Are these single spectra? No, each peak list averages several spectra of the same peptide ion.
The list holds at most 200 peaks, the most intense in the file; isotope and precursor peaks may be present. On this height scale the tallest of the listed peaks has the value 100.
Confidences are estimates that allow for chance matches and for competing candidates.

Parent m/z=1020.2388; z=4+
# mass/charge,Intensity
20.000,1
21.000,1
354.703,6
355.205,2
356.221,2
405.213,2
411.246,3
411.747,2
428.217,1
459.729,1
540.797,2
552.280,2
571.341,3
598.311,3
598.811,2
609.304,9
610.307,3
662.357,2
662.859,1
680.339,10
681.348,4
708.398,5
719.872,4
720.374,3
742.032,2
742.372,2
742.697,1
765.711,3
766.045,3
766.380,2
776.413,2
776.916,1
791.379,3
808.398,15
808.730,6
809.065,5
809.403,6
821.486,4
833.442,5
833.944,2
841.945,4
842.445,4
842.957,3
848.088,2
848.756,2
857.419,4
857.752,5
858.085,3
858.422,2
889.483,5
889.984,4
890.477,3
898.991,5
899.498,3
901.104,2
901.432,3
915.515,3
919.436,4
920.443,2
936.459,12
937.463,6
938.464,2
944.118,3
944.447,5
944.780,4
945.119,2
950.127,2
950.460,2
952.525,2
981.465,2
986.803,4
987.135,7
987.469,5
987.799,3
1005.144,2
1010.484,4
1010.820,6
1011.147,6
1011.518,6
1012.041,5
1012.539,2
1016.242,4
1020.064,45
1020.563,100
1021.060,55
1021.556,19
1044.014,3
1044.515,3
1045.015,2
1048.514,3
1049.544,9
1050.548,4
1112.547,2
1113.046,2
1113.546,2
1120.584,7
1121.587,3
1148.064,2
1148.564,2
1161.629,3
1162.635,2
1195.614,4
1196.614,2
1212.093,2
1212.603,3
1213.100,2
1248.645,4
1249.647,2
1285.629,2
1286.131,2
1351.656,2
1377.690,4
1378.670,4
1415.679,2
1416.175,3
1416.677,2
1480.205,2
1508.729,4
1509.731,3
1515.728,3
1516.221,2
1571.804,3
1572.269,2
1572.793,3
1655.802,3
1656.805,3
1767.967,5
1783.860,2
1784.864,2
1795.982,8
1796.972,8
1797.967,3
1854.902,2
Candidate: ARPFVHIMQDKDIEENYHAQFMEQALQQAGFETR (confidence 0.99)
Modified residues: none; Share of listed intensity explained: 46%; Cleavages seen: 24 of 33
Assignments: y3 +ETR at 405.213; y4 +F at 552.280; y5 +G at 609.304; y6 +A at 680.339; y7 +Q at 808.398; y8 +Q at 936.459; y9 +L at 1049.544; y10 +A at 1120.584; y11 +Q at 1248.645; y12 +E at 1377.690; y13 +M at 1508.729; y14 +F at 1655.802; y15 +Q at 1783.860; y16 +A at 1854.902; b5 at 571.341; b6 +H at 708.398; b6²⁺ at 354.703; b7 +I at 821.486; b7²⁺ at 411.246; b8 +M at 952.525; b9²⁺ +Q at 540.797; b10 +D at 1195.614; b10²⁺ at 598.311; b11²⁺ +K at 662.357; b12²⁺ +D at 719.872; b13²⁺ +I at 776.413; b17²⁺ at 1044.014; b18²⁺ +H at 1112.547; b18³⁺ at 742.032; b19²⁺ +A at 1148.064; b19³⁺ at 765.711; b20²⁺ +Q at 1212.093; b21²⁺ +F at 1285.629; b21³⁺ at 857.419; b22³⁺ +M at 901.104; b23²⁺ +E at 1415.679; b23³⁺ at 944.118; b24³⁺ +Q at 986.803; b25³⁺ +A at 1010.484; y7-NH3 at 791.379; y8-NH3 at 919.436; y8-H2O²⁺ at 459.729; b6²⁺ 13C at 355.205; b7²⁺ 13C at 411.747; b10²⁺ 13C at 598.811; y5 13C at 610.307; b11²⁺ 13C at 662.859; y6 13C at 681.348; b12²⁺ 13C at 720.374; b18³⁺ 13C at 742.372; b18³⁺ 13C2 at 742.697; b19³⁺ 13C at 766.045; b19³⁺ 13C2 at 766.380; b13²⁺ 13C at 776.916; y7 13C at 809.403; b21³⁺ 13C at 857.752; b21³⁺ 13C2 at 858.085; b21³⁺ 13C3 at 858.422; b22³⁺ 13C at 901.432; y8-NH3 13C at 920.443; y8 13C at 937.463; y8 13C2 at 938.464; b23³⁺ 13C at 944.447; b23³⁺ 13C2 at 944.780; b23³⁺ 13C3 at 945.119; b24³⁺ 13C at 987.135; b24³⁺ 13C2 at 987.469; b24³⁺ 13C3 at 987.799; b25³⁺ 13C at 1010.820; b25³⁺ 13C2 at 1011.147; b17²⁺ 13C at 1044.515; b17²⁺ 13C2 at 1045.015; y9 13C at 1050.548; b18²⁺ 13C at 1113.046; b18²⁺ 13C2 at 1113.546; y10 13C at 1121.587; b19²⁺ 13C at 1148.564; b10 13C at 1196.614; b20²⁺ 13C at 1212.603; b20²⁺ 13C2 at 1213.100; y11 13C at 1249.647; b21²⁺ 13C at 1286.131; b23²⁺ 13C at 1416.175; b23²⁺ 13C2 at 1416.677; y13 13C at 1509.731; y14 13C at 1656.805; y15 13C at 1784.864

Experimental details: Species: Escherichia coli. Precursors were fragmented using HCD.